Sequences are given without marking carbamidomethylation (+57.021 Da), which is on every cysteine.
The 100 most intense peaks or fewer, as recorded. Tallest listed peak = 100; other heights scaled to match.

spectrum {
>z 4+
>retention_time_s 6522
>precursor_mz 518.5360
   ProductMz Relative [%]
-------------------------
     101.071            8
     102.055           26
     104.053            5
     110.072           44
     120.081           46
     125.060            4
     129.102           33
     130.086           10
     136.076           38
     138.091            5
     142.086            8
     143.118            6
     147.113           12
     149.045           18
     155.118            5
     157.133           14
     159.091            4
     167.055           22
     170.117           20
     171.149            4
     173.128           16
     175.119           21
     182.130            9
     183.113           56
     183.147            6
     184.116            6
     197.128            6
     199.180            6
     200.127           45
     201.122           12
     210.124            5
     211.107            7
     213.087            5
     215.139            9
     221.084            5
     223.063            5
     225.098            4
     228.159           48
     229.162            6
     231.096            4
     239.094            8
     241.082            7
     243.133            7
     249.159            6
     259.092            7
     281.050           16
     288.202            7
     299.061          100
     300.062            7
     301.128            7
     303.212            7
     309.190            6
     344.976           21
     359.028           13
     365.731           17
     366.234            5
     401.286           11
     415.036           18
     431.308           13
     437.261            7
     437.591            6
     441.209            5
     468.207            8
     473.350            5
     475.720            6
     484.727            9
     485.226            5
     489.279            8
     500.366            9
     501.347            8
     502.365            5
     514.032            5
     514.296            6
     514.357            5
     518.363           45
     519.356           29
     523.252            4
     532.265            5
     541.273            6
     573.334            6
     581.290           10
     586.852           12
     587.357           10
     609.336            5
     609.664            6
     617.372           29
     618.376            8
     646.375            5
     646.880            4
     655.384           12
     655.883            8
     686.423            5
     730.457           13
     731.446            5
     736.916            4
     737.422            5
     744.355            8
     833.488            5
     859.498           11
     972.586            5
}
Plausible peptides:
1. QVEELYHSLLELGEKRK	0.99
Modifications: none | Theoretical neutral mass: 2070.1110 Da | Error: +1.9 ppm | Protein: Spectrin alpha chain, non-erythrocytic 1 (SPTAN1, Q13813) | Location: 1068-1084 | Organism: Homo sapiens | Observed mass: 2070.115 Da | Order taken from the database: Q1-L5, S8-L9, G13-E14
Interpreted peaks: 101.071 (a1), 102.055 (imm E), 110.072 (imm H), 129.102 (y1-H2O), 130.086 (y1-NH3), 136.076 (imm Y), 147.113 (y1), 210.124 (b2-H2O), 211.107 (b2-NH3), 303.212 (y2), 309.190 (y5++), 365.731 (y6++), 366.234 (y6++ 13C), 431.308 (y3), 437.261 (y11+++), 437.591 (y11+++ 13C), 441.209 (b7-H2O++), 468.207 (b4-H2O), 484.727 (b8-H2O++), 485.226 (b8-H2O++ 13C), 514.032 (parent-H2O++++), 541.273 (b9-H2O++), 581.290 (b5-H2O), 586.852 (y10++), 587.357 (y10++ 13C), 617.372 (y5), 618.376 (y5 13C), 646.375 (y11-H2O++), 646.880 (y11-H2O++ 13C), 655.384 (y11++), 655.883 (y11++ 13C), 730.457 (y6), 736.916 (y12++), 737.422 (y12++ 13C), 744.355 (b6-H2O), 859.498 (y7), 972.586 (y8)

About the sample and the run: The sample was taken from Homo sapiens. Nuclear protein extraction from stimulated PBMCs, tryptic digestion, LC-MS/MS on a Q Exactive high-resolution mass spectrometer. Experimental condition: material: peripheral blood mononuclear cells; treatment: inflammatory stimulation; extract: nuclear proteins; method: Q Exactive LC-MS/MS. Protease for the digest: trypsin. Fragmented using HCD.